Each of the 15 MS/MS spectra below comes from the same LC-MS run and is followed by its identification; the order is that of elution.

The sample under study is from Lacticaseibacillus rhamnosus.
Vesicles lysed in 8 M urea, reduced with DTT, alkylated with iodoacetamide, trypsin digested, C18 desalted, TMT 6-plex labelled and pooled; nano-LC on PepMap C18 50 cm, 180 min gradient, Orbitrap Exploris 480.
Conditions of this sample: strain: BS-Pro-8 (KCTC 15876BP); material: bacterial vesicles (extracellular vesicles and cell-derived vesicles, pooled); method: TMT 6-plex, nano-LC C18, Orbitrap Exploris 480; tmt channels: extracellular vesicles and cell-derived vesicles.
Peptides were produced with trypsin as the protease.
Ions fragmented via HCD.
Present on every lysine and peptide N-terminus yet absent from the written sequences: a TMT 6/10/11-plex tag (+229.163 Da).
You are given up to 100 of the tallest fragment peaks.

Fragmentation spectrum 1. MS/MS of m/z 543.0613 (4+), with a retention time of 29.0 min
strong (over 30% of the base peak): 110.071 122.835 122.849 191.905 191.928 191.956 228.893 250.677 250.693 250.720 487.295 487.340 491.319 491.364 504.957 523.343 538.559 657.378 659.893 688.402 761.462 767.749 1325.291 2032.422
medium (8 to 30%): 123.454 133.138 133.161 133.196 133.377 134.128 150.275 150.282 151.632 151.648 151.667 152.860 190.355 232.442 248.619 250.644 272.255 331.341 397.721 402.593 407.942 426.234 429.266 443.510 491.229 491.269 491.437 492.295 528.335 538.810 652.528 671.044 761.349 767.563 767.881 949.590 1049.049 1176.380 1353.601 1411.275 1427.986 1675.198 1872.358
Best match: AAGVEHGSGEPNTKK (highly likely)
Mass error: +0.1 ppm
Identified fragments: 110.071 imm. H, 397.721 b6²⁺, 426.234 b7²⁺, 429.266 b3, 504.957 y10³⁺, 523.343 y5²⁺, 528.335 b4, 538.559 precursor-H2O⁴⁺, 538.810 precursor-NH3⁴⁺, 657.378 b5, 659.893 y8²⁺, 688.402 y9²⁺

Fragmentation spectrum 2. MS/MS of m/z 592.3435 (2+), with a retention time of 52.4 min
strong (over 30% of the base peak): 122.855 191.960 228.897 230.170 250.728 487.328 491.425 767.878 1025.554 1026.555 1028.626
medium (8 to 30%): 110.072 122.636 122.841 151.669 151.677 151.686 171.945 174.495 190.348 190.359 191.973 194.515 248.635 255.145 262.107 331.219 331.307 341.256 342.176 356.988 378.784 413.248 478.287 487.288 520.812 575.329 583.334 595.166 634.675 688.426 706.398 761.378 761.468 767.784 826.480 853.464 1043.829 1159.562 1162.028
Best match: TFPLHSPR (highly likely)
Mass error: +1.0 ppm
Identified fragments: 110.072 imm. H, 230.170 whole tag, 248.635 y4²⁺, 255.145 y2-NH3, 331.219 b1, 342.176 y3-NH3, 413.248 b5²⁺, 478.287 b2, 575.329 b3, 583.334 precursor-H2O²⁺, 688.426 b4, 706.398 y6, 853.464 y7

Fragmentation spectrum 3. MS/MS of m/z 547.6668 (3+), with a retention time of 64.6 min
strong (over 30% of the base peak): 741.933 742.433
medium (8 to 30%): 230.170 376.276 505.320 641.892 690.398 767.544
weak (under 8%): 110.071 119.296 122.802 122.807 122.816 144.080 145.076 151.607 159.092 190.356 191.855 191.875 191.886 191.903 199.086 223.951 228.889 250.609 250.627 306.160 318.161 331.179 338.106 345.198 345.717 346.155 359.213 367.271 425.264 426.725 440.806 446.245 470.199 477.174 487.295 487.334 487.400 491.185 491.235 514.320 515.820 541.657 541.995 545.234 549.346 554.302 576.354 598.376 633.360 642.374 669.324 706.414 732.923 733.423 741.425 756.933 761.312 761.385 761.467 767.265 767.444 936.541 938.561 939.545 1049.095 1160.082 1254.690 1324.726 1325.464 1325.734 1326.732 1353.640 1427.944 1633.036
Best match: ESVSEFKK (highly likely)
Mass error: +2.0 ppm
Identified fragments: 230.170 whole tag, 359.213 b1, 367.271 y2²⁺, 376.276 y1, 440.806 y3²⁺, 446.245 b2, 541.657 precursor-H2O³⁺, 541.995 precursor-NH3³⁺, 598.376 y6²⁺, 633.360 b7²⁺, 641.892 y7²⁺, 761.385 b5

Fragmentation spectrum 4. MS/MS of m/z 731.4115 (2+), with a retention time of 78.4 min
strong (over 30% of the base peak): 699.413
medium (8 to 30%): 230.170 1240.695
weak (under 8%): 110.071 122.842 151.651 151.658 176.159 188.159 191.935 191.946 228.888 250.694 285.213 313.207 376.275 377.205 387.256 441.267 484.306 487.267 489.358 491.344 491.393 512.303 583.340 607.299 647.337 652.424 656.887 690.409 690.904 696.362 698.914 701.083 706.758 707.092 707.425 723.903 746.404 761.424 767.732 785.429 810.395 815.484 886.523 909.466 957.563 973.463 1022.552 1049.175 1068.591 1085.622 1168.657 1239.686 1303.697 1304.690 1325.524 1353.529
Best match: M(+15.99)QAAYYLK (highly likely)
Mass error: -1.3 ppm
Identified fragments: 230.170 whole tag, 376.275 y1, 377.205 b1, 441.267 b2-CH4SO, 489.358 y2, 512.303 b3-CH4SO, 583.340 b4-CH4SO, 647.337 b4, 652.424 y3, 699.413 precursor-CH4SO²⁺, 746.404 b5-CH4SO, 810.395 b5, 815.484 y4, 886.523 y5, 909.466 b6-CH4SO, 957.563 y6, 973.463 b6, 1022.552 b7-CH4SO, 1068.591 y7-NH3, 1085.622 y7

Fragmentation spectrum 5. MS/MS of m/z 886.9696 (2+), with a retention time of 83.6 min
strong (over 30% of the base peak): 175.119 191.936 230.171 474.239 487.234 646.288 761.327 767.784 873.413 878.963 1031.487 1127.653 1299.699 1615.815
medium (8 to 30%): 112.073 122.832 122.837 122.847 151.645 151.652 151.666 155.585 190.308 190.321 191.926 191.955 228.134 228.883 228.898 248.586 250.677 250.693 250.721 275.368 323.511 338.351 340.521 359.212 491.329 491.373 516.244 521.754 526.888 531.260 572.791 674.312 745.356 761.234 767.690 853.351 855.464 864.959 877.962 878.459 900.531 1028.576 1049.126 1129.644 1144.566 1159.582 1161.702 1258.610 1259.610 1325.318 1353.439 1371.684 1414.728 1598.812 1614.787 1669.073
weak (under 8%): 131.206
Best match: EDGDVQTGINIVQR (almost certain)
Mass error: -1.2 ppm
Identified fragments: 175.119 y1, 230.171 whole tag, 359.212 b1, 474.239 b2, 531.260 b3, 646.288 b4, 745.356 b5, 873.413 b6, 877.962 precursor-H2O²⁺, 878.459 precursor-NH3²⁺, 878.963 precursor-NH3²⁺ M+1, 900.531 y8, 1028.576 y9, 1031.487 b8, 1127.653 y10, 1144.566 b9, 1258.610 b10, 1259.610 b10 M+1, 1299.699 y12, 1371.684 b11, 1414.728 y13, 1598.812 b13

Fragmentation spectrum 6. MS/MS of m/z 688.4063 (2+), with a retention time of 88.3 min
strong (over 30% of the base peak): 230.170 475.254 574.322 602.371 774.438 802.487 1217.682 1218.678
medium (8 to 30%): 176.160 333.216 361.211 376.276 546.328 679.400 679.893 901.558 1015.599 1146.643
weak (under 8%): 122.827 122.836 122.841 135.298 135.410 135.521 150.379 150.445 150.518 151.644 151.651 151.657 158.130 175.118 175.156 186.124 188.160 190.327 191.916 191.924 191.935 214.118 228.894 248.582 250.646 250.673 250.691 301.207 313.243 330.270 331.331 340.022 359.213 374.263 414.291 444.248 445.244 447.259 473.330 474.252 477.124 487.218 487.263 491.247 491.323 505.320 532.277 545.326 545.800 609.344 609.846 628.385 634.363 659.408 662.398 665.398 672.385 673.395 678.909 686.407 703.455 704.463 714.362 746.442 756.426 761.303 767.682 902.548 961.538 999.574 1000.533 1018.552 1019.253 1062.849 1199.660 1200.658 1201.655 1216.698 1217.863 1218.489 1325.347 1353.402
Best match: MNVLSPEK (almost certain)
Mass error: +2.5 ppm
Identified fragments: 186.124 internal-NV-CO, 214.118 internal-NV, 230.170 whole tag, 333.216 a1, 361.211 b1, 376.276 y1, 447.259 a2, 475.254 b2, 505.320 y2, 546.328 a3, 574.322 b3, 602.371 y3, 679.400 precursor-H2O²⁺, 679.893 precursor-NH3²⁺, 746.442 a5, 756.426 b5-H2O, 774.438 b5, 802.487 y5, 901.558 y6, 1000.533 b7, 1015.599 y7

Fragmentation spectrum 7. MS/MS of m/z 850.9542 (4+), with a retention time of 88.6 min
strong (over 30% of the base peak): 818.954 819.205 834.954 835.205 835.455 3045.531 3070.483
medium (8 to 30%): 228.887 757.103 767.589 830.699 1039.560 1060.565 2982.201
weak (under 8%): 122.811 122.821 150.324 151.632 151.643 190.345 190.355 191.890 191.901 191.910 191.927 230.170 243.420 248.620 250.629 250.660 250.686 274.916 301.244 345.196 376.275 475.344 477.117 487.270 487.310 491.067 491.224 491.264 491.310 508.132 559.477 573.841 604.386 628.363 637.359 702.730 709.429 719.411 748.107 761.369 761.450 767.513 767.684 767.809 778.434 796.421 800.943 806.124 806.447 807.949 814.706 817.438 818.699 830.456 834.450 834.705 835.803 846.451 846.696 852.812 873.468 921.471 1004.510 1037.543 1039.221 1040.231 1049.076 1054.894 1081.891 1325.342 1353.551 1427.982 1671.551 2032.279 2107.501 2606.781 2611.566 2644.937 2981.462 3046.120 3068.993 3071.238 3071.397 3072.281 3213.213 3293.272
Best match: DTIKTEEEM(+15.99)KPVLDM(+15.99)SDDEVK (highly likely)
Mass error: +1.9 ppm
Identified fragments: 230.170 whole tag, 345.196 b1, 376.275 y1, 475.344 y2, 573.841 b6²⁺, 604.386 y3, 719.411 y4, 778.434 b14³⁺, 834.954 precursor-CH4SO⁴⁺, 835.205 precursor-CH4SO⁴⁺ M+1, 835.455 precursor-CH4SO⁴⁺ M+2, 846.451 precursor-H2O⁴⁺, 846.696 precursor-NH3⁴⁺, 921.471 y6, 1004.510 y7-CH4SO

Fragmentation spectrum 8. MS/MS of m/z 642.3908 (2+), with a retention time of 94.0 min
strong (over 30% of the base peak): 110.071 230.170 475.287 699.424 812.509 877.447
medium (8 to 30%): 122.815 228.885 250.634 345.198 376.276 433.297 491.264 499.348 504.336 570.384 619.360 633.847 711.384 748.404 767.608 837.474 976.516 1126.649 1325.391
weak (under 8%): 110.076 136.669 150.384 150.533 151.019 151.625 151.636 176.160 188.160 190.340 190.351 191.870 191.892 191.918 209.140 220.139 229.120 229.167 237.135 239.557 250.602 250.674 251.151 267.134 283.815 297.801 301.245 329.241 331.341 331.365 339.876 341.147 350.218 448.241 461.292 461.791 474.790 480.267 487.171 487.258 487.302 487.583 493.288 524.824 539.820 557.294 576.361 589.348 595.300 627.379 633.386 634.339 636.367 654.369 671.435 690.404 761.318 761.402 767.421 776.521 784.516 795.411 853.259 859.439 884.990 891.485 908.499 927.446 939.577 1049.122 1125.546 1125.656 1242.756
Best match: DYSSLIK (highly likely)
Mass error: +10.3 ppm
Identified fragments: 230.170 whole tag, 345.198 b1, 376.276 y1, 461.292 y6-H2O²⁺, 461.791 y6-H2O²⁺ M+1, 480.267 a2, 595.300 b3, 633.386 precursor-H2O²⁺, 767.421 a5, 776.521 y5, 795.411 b5, 908.499 b6, 939.577 y6
Likely co-fragmented peptide: VGIAELHVEEDAGK, 3+, precursor 642.36. Ions: 433.297 y2, 499.348 b3, 504.336 y3, 570.384 b4, 699.424 b5, 748.404 y5, 812.509 b6, 877.447 y6, 976.516 y7

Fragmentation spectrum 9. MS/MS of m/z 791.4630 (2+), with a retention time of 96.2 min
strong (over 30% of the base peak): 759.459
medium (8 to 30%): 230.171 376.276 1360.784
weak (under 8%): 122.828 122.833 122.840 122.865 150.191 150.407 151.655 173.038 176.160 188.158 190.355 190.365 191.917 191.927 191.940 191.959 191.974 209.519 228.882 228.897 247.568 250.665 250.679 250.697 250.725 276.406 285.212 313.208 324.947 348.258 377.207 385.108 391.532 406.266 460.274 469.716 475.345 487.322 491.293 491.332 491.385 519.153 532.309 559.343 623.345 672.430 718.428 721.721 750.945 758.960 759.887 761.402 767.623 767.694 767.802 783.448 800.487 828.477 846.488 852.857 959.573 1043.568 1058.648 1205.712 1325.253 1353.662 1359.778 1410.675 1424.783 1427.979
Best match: M(+15.99)FVLQNEVK (highly likely)
Mass error: +7.1 ppm
Identified fragments: 230.171 whole tag, 376.276 y1, 377.207 b1, 460.274 b2-CH4SO, 475.345 y2, 559.343 b3-CH4SO, 623.345 b3, 672.430 b4-CH4SO, 718.428 y4, 759.459 precursor-CH4SO²⁺, 800.487 b5-CH4SO, 828.477 y5-H2O, 846.488 y5, 959.573 y6, 1043.568 b7-CH4SO, 1058.648 y7, 1205.712 y8

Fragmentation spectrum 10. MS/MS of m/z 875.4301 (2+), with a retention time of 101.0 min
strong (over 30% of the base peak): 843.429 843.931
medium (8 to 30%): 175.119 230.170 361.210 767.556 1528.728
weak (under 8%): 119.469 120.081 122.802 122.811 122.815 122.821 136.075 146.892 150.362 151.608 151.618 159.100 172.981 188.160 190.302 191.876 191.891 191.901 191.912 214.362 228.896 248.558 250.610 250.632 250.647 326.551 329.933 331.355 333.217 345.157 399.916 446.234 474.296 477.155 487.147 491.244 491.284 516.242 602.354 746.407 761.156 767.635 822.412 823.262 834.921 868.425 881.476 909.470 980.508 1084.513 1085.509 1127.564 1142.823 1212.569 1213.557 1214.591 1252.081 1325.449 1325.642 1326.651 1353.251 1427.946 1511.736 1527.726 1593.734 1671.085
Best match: MIQGSYAFSM(+15.99)VDR (highly likely)
Mass error: +1.6 ppm
Identified fragments: 120.081 imm. F, 136.075 imm. Y, 175.119 y1, 230.170 whole tag, 333.217 a1, 361.210 b1, 474.296 b2, 602.354 b3, 746.407 b5, 843.429 precursor-CH4SO²⁺, 843.931 precursor-CH4SO²⁺ M+1, 881.476 a6, 909.470 b6, 980.508 b7, 1212.569 y11-CH4SO, 1325.642 y12-CH4SO, 1326.651 y12-CH4SO M+1, 1511.736 b12-CH4SO

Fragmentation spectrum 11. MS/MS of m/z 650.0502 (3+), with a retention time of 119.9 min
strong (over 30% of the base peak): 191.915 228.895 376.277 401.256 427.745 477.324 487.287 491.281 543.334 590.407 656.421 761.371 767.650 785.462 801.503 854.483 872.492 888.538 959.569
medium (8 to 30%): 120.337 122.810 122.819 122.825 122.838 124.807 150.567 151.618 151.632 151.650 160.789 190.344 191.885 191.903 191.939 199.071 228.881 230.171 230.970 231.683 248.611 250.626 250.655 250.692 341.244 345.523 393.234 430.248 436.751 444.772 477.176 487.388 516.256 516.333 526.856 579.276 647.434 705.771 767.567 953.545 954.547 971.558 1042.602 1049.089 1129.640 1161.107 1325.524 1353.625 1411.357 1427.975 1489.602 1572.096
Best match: AELIESVASATGLTK (almost certain)
Mass error: -0.3 ppm
Identified fragments: 230.171 whole tag, 376.277 y1, 401.256 y6-H2O²⁺, 430.248 b2, 444.772 y7-H2O²⁺, 477.324 y2, 543.334 b3, 590.407 y3, 647.434 y4, 656.421 b4, 785.462 b5, 801.503 y6-H2O, 854.483 b6-H2O, 872.492 b6, 888.538 y7-H2O, 953.545 b7-H2O, 959.569 y8-H2O, 971.558 b7, 1042.602 b8, 1129.640 b9

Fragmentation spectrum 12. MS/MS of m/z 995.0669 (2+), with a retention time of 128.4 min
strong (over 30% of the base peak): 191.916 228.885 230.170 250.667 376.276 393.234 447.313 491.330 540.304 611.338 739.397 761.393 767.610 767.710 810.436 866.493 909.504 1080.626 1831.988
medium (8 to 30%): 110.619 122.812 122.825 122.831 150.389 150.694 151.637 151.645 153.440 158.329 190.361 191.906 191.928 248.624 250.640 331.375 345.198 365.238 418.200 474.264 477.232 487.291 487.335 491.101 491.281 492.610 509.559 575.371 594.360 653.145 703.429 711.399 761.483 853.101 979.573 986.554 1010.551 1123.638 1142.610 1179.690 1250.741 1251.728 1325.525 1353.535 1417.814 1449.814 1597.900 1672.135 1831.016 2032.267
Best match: YFAQAVTLYQQAK (almost certain)
Mass error: +2.8 ppm
Identified fragments: 230.170 whole tag, 365.238 a1, 376.276 y1, 393.234 b1, 447.313 y2, 540.304 b2, 575.371 y3, 611.338 b3, 703.429 y4, 711.399 a4, 739.397 b4, 810.436 b5, 866.493 y5, 909.504 b6, 979.573 y6, 986.554 precursor-NH3²⁺, 1010.551 b7, 1080.626 y7, 1123.638 b8, 1179.690 y8, 1250.741 y9, 1449.814 y11

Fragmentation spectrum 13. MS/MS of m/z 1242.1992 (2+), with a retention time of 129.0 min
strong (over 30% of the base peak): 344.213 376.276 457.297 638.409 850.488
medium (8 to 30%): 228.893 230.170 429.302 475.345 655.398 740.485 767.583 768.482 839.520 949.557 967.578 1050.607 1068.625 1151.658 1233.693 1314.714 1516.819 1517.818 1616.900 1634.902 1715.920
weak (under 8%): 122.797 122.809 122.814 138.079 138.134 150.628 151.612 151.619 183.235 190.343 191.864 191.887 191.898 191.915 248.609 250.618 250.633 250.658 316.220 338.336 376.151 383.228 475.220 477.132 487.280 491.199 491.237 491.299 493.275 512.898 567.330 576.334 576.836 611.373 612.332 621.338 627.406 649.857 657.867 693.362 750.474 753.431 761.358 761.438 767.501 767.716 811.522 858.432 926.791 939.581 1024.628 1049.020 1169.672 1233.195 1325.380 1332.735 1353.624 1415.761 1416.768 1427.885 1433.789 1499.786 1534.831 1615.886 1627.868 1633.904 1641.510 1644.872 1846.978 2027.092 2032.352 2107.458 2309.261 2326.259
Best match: NLPTIAQTTYTTVPDYVK (almost certain)
Mass error: +4.6 ppm
Identified fragments: 230.170 whole tag, 316.220 a1, 344.213 b1, 376.151 internal-PDY, 376.276 y1, 383.228 internal-PTIA, 429.302 a2, 457.297 b2, 475.220 internal-VPDY, 475.345 y2, 612.332 internal-PTIAQT, 627.406 a4, 638.409 y3, 655.398 b4, 657.867 y9²⁺, 740.485 a5, 750.474 b5-H2O, 753.431 y4, 768.482 b5, 811.522 a6, 839.520 b6, 850.488 y5, 939.581 a7, 949.557 y6, 967.578 b7, 1050.607 y7, 1068.625 b8, 1151.658 y8, 1169.672 b9, 1233.195 precursor-H2O²⁺, 1233.693 precursor-NH3²⁺, 1314.714 y9, 1332.735 b10, 1415.761 y10, 1416.768 b11-NH3, 1433.789 b11, 1499.786 y11-NH3, 1516.819 y11, 1517.818 b12-NH3, 1534.831 b12, 1615.886 b13-H2O, 1616.900 b13-H2O M+1, 1633.904 b13, 1634.902 b13 M+1, 1644.872 y12, 1715.920 y13, 2027.092 y16

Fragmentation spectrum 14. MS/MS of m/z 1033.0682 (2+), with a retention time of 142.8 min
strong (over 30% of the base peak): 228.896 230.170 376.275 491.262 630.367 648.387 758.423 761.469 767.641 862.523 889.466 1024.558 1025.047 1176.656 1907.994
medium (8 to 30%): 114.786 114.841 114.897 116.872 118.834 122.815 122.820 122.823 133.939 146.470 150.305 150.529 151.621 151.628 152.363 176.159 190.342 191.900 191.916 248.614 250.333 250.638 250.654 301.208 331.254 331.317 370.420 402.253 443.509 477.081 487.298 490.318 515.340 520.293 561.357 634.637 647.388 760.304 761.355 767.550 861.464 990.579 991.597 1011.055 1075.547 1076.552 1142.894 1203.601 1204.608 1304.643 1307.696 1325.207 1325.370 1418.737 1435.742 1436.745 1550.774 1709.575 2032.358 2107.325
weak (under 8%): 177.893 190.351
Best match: ATLDQMWQTISANK (almost certain)
Mass error: +6.7 ppm
Identified fragments: 230.170 whole tag, 301.208 b1, 376.275 y1, 402.253 b2, 490.318 y2, 515.340 b3, 561.357 y3, 630.367 b4, 648.387 y4, 758.423 b5, 761.469 y5, 861.464 a6, 862.523 y6, 889.466 b6, 990.579 y7, 1024.558 precursor-NH3²⁺, 1075.547 b7, 1076.552 b7 M+1, 1176.656 y8, 1203.601 b8, 1204.608 b8 M+1, 1304.643 b9, 1307.696 y9, 1418.737 y10-NH3, 1435.742 y10, 1436.745 y10 M+1, 1550.774 y11

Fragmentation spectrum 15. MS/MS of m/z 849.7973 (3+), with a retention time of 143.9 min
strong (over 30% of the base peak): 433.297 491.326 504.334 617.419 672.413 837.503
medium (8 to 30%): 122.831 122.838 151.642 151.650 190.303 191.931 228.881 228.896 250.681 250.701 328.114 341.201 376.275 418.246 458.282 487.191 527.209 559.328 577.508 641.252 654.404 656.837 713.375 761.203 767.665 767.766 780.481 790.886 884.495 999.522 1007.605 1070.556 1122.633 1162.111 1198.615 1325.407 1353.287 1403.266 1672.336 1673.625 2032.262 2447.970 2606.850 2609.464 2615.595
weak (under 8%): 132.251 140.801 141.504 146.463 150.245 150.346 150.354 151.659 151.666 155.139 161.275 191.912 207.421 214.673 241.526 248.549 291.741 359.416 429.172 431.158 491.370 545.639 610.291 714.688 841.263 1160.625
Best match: DLTIPDDAQNLDGLGYLAGK (almost certain)
Mass error: +2.6 ppm
Identified fragments: 328.114 internal-PDD, 376.275 y1, 429.172 internal-DAQN, 433.297 y2, 458.282 b2, 504.334 y3, 527.209 internal-PDDAQ, 559.328 b3, 617.419 y4, 641.252 internal-PDDAQN, 654.404 b4-H2O, 672.413 b4, 780.481 y5, 837.503 y6, 884.495 b6, 999.522 b7, 1007.605 y8, 1070.556 b8, 1122.633 y9, 1198.615 b9